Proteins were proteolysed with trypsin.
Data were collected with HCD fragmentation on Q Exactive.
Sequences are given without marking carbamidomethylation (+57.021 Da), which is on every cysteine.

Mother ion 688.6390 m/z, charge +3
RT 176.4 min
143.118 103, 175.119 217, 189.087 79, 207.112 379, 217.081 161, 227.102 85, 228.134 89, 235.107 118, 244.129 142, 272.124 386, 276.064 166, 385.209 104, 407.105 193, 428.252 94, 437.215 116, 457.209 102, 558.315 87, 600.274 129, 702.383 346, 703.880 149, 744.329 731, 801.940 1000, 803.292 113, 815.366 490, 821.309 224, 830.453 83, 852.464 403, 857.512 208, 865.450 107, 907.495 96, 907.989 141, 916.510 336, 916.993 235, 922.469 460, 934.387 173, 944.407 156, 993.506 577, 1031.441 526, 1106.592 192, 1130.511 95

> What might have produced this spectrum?
TTQGDCSALVSEAGSYFDR
How sure: 0.99

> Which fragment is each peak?
- 175.119: y1
- 437.215: y3
- 600.274: y4
- 744.329: y6
- 815.366: y7
- 944.407: y8
- 1031.441: y9
- 1130.511: y10
- 821.309: b8
- 934.387: b9
- 803.292: b8-H2O